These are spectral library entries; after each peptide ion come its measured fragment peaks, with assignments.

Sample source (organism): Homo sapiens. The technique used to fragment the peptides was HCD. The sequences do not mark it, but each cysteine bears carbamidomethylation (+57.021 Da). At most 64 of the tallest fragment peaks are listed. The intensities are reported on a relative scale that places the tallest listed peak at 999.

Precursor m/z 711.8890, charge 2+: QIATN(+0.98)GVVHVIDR
(1181.6260,999) <y11>
(1164.6101,45) <y11-NH3>
(1163.5980,38)
(1110.5911,566) <y10>
(1037.5088,41)
(1009.5392,697) <y9>
(1007.5153,44)
(992.5183,43) <y9-NH3>
(982.5696,34)
(938.4465,579)
(894.5142,558) <y8>
(845.4437,95)
(837.4826,42)
(738.4241,271) <y6>
(703.3797,857) <parent-NH3^2>
(703.2697,38)
(702.8828,686) <parent-H2O^2>
(694.3744,256)
(693.8788,57)
(647.8595,57) <y12^2>
(639.3572,433) <y5>
(620.3169,37)
(591.3169,221) <y11^2>
(582.3116,41) <y11-H2O^2>
(575.7996,32)
(555.7968,224) <y10^2>
(546.7893,56) <y10-H2O^2>
(511.2500,121) <b5-H2O>
(505.2740,199) <y9^2>
(502.3018,172) <y4>
(447.7599,151) <y8^2>
(423.2279,52)
(414.2352,42) <b4>
(403.2305,233) <y3>
(397.2081,40) <b4-NH3>
(396.2228,42) <b4-H2O>
(379.1964,43)
(378.2141,31)
(369.2152,32)
(313.1866,162) <b3>
(296.1608,130) <b3-NH3>
(295.1756,147) <b3-H2O>
(290.1451,95) <y2>
(272.1711,39)
(242.1489,276) <b2>
(226.1186,33)
(225.1227,50) <b2-NH3>
(224.1387,187) <b2-H2O>
(214.1548,861) <a2>
(213.1587,99) <internal VI>
(197.1284,340)
(196.1442,321)
(185.1647,396) <internal VI-CO>
(175.1189,379) <y1>
(169.1333,48)
(155.0813,46)
(147.1128,49)
(145.0967,36)
(136.0753,44)
(129.1023,122)
(129.0657,187)
(120.0807,120)
(110.0716,154) <immonium H>
(101.0710,94) <a1>
Reliability: confident, 99%

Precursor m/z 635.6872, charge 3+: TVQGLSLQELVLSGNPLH
(1069.5907,168) <b10>
(1051.5798,117) <b10-H2O>
(991.5591,363)
(956.5063,542) <b9>
(949.5480,96) <y9>
(938.4955,165) <b9-H2O>
(869.4760,88)
(836.4641,377) <y8>
(827.4633,100) <b8>
(797.3424,84)
(793.3539,169)
(787.3346,115)
(771.4747,137)
(756.3902,148)
(739.3690,143)
(737.3950,907) <y7>
(719.3854,86) <y7-H2O>
(689.8345,146)
(687.8403,248)
(685.3306,129)
(684.8303,128)
(681.3953,111) <b7-H2O>
(650.2761,81)
(633.2928,101)
(631.2977,159)
(628.2874,98)
(624.3109,836) <y6>
(586.3193,86) <b6>
(582.3259,94)
(568.3099,193) <b6-H2O>
(565.2987,83)
(537.2784,436) <y5>
(504.2445,81)
(502.2501,121)
(499.2880,264) <b5>
(481.2791,144) <b5-H2O>
(480.2572,90) <y4>
(478.7570,121)
(471.2932,84) <a5>
(469.2423,130)
(458.2254,201) <internal SLQE>
(452.2146,132)
(397.1815,93)
(386.2043,129) <b4>
(371.1932,134) <internal LQE>
(368.1933,88) <b4-H2O>
(366.2142,489) <y3>
(334.1764,100)
(329.1824,192) <b3>
(277.1552,105)
(258.1088,146) <internal QE>
(249.1601,360)
(239.1492,87)
(213.1601,119) <internal LV>
(201.1237,490) <b2>
(185.1651,191) <internal LV-CO>
(173.1287,999) <a2>
(156.0770,483) <y1>
(136.0759,376)
(133.0863,164)
(120.0812,245)
(110.0719,179) <immonium H>
(102.0556,147) <immonium E>
(101.0716,258) <immonium Q>
Reliability: confident, 99%

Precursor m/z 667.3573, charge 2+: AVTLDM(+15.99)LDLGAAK
(1163.6060,354) <y11>
(1099.5922,199)
(1091.5029,81)
(1062.5360,236)
(998.5528,63) <y10-CH4SO>
(949.4635,823) <y9>
(886.4514,210)
(885.4644,341) <y9-CH4SO>
(857.4114,69) <b8-H2O>
(834.4388,195) <y8>
(831.3530,66)
(818.3989,259)
(795.3789,67)
(710.3473,66)
(687.4116,294)
(676.3754,256)
(674.8308,65)
(658.3471,80) <parent-H2O^2>
(648.3544,66)
(582.8047,151)
(582.3050,78) <y11^2>
(574.3168,197) <y6>
(573.2990,64) <y11-H2O^2>
(546.2764,76)
(531.7797,85) <y10^2>
(466.2430,289)
(459.2930,292) <y5>
(448.2339,67)
(429.0901,79)
(367.2337,77) <b4-H2O>
(359.0289,658)
(355.0688,180)
(346.2092,278) <y4>
(330.1659,75) <internal TLD>
(282.1499,151)
(272.1605,437) <b3>
(258.1437,61)
(254.1502,332) <b3-H2O>
(244.1643,119) <a3>
(243.1337,223)
(233.1653,69)
(218.1499,230) <y2>
(215.1390,562) <internal TL>
(213.1597,149)
(211.1439,142)
(201.1239,327) <y2-NH3>
(197.1294,71) <internal TL-H2O>
(187.1443,712) <internal TL-CO>
(183.1495,235)
(173.1287,357)
(171.1130,879) <b2>
(169.1334,143)
(169.0970,76)
(157.1337,165)
(147.1131,560) <y1>
(143.1181,999) <a2>
(136.0758,466)
(130.0865,524) <y1-NH3>
(129.1025,700) <y1-H2O>
(120.0811,678)
(119.0495,72)
(110.0717,710)
(102.0553,189)
(101.0716,156)
Reliability: confident, 99%

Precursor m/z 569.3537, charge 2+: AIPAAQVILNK
(953.5750,318) <y9>
(939.5840,30)
(856.5236,269) <y8>
(826.5000,47)
(808.4553,36)
(807.4686,23)
(785.4868,333) <y7>
(762.4172,25)
(761.4091,11)
(714.4484,92) <y6>
(713.4171,80)
(697.4255,26) <y6-NH3>
(693.4262,60)
(665.4194,12)
(619.3373,13)
(586.3903,109) <y5>
(580.3442,170) <internal PAAQVI>
(563.3174,15)
(559.8005,31)
(552.3470,27)
(487.3233,102) <y4>
(486.2925,64)
(483.2952,24)
(477.2921,999) <y9^2>
(468.7770,41) <y9-NH3^2>
(467.2610,192) <internal PAAQV>
(439.2657,37)
(412.2539,39) <internal AQVI>
(374.2388,105) <y3>
(370.2073,29) <internal AAQV>
(368.1927,148) <internal PAAQ>
(341.2158,32) <internal QVI>
(340.1930,27)
(314.1711,37)
(299.1701,50) <internal AQV>
(271.1385,15) <internal AAQ>
(261.1554,145) <y2>
(260.1975,13)
(257.1610,23)
(244.1290,56) <y2-NH3>
(240.1340,132) <internal PAA>
(228.1342,33) <internal QV>
(227.1754,28) <internal IL>
(227.1026,13)
(226.1187,59)
(209.0915,24)
(201.0871,61)
(200.1392,38) <internal QV-CO>
(200.1028,27) <internal AQ>
(199.1798,32) <internal IL-CO>
(185.1286,81) <b2>
(175.1186,26)
(173.0916,42)
(169.0969,274) <internal PA>
(157.1334,397) <a2>
(147.1128,125) <y1>
(141.1023,250) <internal PA-CO>
(136.0753,52)
(130.0862,57) <y1-NH3>
(129.1022,183) <y1-H2O>
(120.0809,123)
(110.0714,29)
(102.0551,11)
(101.0715,14) <immonium Q>
Reliability: confident, 99%

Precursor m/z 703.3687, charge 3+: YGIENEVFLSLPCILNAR
(1152.5723,31)
(1134.5464,82) <b10-H2O>
(1109.5656,27)
(1065.5309,32) <b9>
(1053.4999,60)
(1043.5653,100) <y9>
(956.5361,34) <y8>
(952.4405,82) <b8>
(935.4213,29) <b8-NH3>
(925.4424,66)
(907.4299,29)
(864.4867,59)
(854.4020,47)
(849.5333,37)
(843.4500,999) <y7>
(836.3905,60)
(826.4171,38) <y7-NH3>
(805.3718,125) <b7>
(789.3635,26)
(788.3491,45) <b7-NH3>
(777.3730,31) <a7>
(761.3672,75)
(753.3453,44)
(751.4022,55)
(746.3977,177) <y6>
(739.4063,40)
(736.4294,33)
(733.3869,41)
(707.3126,33)
(706.2977,64) <b6>
(689.2776,35) <b6-NH3>
(663.8065,27)
(663.3187,30)
(623.3455,36)
(606.2894,28)
(586.3682,111) <y5>
(561.9061,40)
(473.2830,77) <y4>
(446.2074,28)
(422.2288,284) <y7^2>
(418.6990,26)
(400.2520,35)
(387.2021,31)
(378.1804,33)
(371.1719,42) <internal LPC>
(360.1983,44) <y3>
(343.1663,28)
(330.1813,79)
(307.1422,27)
(287.1710,218)
(270.1442,78)
(258.0904,74) <internal PC>
(244.1654,67)
(244.0915,38) <internal EN>
(230.0946,36) <internal PC-CO>
(228.1339,27) <internal LN>
(216.0974,30) <internal EN-CO>
(201.1232,27) <internal LS>
(199.1800,28)
(197.1278,32)
(183.1125,37) <internal LS-H2O>
(175.1193,44) <y1>
(169.1331,30)
(147.1127,33)
Reliability: confident, 99%